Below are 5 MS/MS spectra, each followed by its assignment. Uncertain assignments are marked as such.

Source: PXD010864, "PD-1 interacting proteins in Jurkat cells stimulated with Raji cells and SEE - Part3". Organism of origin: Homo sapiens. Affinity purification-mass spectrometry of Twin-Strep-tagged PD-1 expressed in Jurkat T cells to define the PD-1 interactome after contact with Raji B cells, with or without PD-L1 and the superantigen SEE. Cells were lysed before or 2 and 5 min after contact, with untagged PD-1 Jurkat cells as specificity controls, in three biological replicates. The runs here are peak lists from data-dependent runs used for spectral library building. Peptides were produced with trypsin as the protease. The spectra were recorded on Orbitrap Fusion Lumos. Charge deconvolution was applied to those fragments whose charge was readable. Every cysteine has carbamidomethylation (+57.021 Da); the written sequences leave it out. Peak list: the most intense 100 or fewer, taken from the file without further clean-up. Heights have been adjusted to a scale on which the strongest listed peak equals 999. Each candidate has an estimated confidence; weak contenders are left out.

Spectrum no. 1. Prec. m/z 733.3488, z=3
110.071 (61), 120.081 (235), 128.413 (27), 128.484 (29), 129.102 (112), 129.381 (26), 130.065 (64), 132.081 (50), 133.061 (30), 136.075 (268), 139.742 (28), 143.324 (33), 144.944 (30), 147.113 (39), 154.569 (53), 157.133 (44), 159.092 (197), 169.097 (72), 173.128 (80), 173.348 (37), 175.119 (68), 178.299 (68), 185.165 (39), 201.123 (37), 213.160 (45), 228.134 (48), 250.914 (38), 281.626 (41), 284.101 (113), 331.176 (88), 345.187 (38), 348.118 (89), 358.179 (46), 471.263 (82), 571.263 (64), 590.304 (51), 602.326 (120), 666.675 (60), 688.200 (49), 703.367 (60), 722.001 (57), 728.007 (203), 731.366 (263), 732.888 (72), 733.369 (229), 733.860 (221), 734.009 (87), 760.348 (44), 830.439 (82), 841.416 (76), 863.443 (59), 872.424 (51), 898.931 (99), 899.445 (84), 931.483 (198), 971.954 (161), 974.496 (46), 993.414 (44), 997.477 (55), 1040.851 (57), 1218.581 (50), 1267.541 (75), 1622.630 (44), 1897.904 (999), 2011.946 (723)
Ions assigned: 175.119: y1 +R, 602.326: y5, 731.366: y6 +E, 830.439: y7 +V, 931.483: y8 +T, 898.931: y16^2, 1897.904: y17 +T, 2011.946: y18 +N, 1267.541: b11, 997.477: y18-H2O^2, 284.101: b2-NH3, 173.128: internal TV-CO, 201.123: internal TV, 159.092: imm. W
Potential peptides:
1) WNTDNTLGTEITVEDQLAR with a sodium ion in place of a proton (+21.982 Da) (unlocalised) [low]

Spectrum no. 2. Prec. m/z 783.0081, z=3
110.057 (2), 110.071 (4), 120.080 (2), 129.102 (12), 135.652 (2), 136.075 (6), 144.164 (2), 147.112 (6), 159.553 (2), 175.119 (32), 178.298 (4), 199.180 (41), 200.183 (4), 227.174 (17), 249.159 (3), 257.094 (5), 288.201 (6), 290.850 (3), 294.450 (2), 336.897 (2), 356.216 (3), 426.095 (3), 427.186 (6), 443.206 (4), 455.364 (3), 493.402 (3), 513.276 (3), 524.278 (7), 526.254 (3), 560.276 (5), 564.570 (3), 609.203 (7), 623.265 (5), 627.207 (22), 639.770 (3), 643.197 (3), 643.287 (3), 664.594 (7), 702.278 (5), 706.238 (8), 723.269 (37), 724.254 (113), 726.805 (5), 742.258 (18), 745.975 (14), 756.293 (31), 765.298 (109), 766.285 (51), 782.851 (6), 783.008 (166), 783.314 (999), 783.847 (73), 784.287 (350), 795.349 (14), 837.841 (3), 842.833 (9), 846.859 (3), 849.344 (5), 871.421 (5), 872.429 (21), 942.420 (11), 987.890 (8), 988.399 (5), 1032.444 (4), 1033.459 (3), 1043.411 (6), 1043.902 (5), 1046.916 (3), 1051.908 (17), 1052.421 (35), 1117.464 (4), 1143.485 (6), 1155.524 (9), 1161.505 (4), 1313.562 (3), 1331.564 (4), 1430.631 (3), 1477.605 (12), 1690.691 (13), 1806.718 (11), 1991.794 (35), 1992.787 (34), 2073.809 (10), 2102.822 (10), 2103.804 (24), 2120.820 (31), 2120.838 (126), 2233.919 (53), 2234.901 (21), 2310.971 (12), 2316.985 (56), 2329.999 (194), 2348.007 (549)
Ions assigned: 175.119: y1 +R, 795.349: y8, 942.420: y9 +F, 1331.564: y13, 1991.794: y19, 2120.838: y20 +E, 2233.919: y21 +L, 1117.464: y21^2, 227.174: b2 +LL, 356.216: b3 +E, 766.285: b7, 1043.411: b20^2, 1313.562: y13-H2O, 987.890: y19-NH3^2, 2102.822: y20-H2O, 2103.804: y20-NH3, 1051.908: y20-H2O^2, 1052.421: y20-NH3^2, 199.180: a2, 783.008: prec^3, 110.071: imm. H, 120.080: imm. F, 200.183: a2 13C, 988.399: y19-NH3^2 13C, 1992.787: y19 13C
Potential peptides:
1) LLEGEDAHLSSSQFSSGSQSSR + a calcium ion in place of two protons (+37.947 Da) (site open) [low]

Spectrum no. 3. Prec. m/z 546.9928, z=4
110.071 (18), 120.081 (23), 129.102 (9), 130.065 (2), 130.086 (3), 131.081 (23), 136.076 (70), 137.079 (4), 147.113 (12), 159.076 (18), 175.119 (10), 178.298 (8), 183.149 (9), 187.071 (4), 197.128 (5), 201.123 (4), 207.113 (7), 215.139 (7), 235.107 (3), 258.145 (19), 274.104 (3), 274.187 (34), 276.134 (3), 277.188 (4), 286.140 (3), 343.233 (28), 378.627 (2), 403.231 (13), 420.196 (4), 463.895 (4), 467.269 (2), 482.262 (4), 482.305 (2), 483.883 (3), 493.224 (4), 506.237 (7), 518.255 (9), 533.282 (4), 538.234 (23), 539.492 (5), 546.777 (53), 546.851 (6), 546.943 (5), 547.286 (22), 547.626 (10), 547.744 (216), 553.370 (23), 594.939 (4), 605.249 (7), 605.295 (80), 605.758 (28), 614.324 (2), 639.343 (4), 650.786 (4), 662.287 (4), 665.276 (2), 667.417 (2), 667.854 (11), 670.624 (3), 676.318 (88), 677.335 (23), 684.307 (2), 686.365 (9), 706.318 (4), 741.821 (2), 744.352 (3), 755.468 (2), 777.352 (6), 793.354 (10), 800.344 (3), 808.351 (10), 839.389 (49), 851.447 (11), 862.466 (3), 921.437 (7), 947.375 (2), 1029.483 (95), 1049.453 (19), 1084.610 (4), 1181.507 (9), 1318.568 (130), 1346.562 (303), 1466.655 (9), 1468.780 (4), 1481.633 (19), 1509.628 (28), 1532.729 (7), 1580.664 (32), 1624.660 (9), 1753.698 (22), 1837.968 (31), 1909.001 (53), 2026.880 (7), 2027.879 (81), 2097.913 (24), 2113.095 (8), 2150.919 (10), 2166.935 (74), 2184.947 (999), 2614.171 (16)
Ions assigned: 175.119: y1 +R, 274.187: y2 +V, 403.231: y3 +E, 518.255: y4 +D, 839.389: y7 +YAS, 420.196: y7^2, 2026.880: y19, 2097.913: y20 +A, 1049.453: y20^2, 159.076: b2 +SA, 274.104: b3 +D, 1346.562: b14, 1509.628: b15 +Y, 1580.664: b16 +A, 665.276: b14-NH3^2, 947.375: b19-H2O^2, 131.081: a2, 1318.568: a14, 1481.633: a15, 2184.947: prec, 110.071: imm. H, 136.076: imm. Y, 137.079: imm. Y 13C
Potential peptides:
1) SADESGQALLAAGHYASDEVR + a calcium ion in place of two protons (+37.947 Da) (site open) [low]

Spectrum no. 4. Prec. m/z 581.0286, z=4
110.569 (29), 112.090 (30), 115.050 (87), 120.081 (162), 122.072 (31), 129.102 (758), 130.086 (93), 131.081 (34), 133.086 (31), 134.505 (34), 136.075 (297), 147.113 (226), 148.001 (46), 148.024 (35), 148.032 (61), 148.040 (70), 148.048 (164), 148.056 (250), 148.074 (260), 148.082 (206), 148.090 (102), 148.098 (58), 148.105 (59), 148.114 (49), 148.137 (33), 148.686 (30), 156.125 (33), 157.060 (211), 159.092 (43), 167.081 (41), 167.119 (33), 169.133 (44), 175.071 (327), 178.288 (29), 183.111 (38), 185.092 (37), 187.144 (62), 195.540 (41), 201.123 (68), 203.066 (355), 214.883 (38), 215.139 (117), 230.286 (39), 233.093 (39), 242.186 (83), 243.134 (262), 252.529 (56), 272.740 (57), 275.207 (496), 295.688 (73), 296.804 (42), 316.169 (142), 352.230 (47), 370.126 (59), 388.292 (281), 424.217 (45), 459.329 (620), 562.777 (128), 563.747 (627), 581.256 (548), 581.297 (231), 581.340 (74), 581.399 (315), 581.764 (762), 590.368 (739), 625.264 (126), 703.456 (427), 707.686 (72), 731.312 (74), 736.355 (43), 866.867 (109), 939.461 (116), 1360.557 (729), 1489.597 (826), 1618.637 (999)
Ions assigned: 147.113: y1 +K, 275.207: y2 +K, 388.292: y3 +L, 459.329: y4 +A, 590.368: y5 +M, 295.688: y5^2, 703.456: y6 +L, 352.230: y6^2, 203.066: b2 +SD, 1360.557: b11, 129.102: y1-H2O, 130.086: y1-NH3, 175.071: a2, 187.144: internal TL-CO, 215.139: internal TL, 242.186: internal LK, 243.134: internal EL, 316.169: internal LMA, 136.075: imm. Y
Potential peptides:
1) SDLEMQYETLQEELMALKK with a sodium ion in place of a proton (+21.982 Da); the site is not settled [high]
Protein's organism: Homo sapiens

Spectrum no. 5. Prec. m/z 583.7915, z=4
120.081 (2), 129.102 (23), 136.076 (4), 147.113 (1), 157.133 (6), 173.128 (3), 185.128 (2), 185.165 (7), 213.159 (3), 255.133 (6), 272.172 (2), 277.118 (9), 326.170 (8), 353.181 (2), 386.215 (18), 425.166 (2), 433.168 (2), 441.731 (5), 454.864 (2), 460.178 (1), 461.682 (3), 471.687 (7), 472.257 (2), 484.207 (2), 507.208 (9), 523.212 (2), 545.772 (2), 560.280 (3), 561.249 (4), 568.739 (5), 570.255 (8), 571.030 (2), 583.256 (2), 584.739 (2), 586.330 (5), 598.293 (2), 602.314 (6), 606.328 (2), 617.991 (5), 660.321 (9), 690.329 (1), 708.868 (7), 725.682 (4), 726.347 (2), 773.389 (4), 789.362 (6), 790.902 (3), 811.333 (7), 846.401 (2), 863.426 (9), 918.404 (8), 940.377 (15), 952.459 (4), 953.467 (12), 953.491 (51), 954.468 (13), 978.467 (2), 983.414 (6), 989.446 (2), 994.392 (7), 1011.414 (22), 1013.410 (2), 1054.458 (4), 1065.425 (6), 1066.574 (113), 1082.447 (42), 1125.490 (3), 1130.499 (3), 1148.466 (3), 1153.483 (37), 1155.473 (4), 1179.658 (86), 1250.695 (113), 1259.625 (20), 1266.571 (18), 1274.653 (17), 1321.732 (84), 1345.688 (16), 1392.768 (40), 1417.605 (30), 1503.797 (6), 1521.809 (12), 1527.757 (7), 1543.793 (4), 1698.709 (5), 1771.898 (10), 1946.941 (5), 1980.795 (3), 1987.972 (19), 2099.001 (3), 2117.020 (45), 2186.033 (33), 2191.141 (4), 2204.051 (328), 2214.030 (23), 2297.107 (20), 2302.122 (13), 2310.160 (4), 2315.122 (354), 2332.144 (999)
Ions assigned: 272.172: y2 +PR, 386.215: y3 +N, 598.293: y5 +PD, 441.731: y7^2 +QR, 953.491: y8 +A, 1066.574: y9 +I, 1179.658: y10 +I, 1250.695: y11 +A, 1321.732: y12 +A, 1392.768: y13 +A, 1521.809: y14 +E, 1771.898: y16 +VE(na), 1987.972: y18 +SE, 2117.020: y19 +E, 2204.051: y20 +S, 561.249: b5, 660.321: b6 +V, 811.333: b7 +E(na), 940.377: b8 +E, 1011.414: b9 +A, 1082.447: b10 +A, 1153.483: b11 +A, 1266.571: b12 +I, 690.329: b13^2 +I, 1946.941: b18, 1503.797: y14-H2O, 2099.001: y19-H2O, 2186.033: y20-H2O, 994.392: b9-NH3, 1065.425: b10-NH3, 568.739: b11-NH3^2, 1054.458: a10, 2332.144: prec, 157.133: internal AI-CO, 185.128: internal AI
Potential peptides:
1) KSESEVEEAAAIIAQRPDNPR and a sodium ion in place of a proton (+21.982 Da), position not fixed by the fragments [high]
Protein's organism: Homo sapiens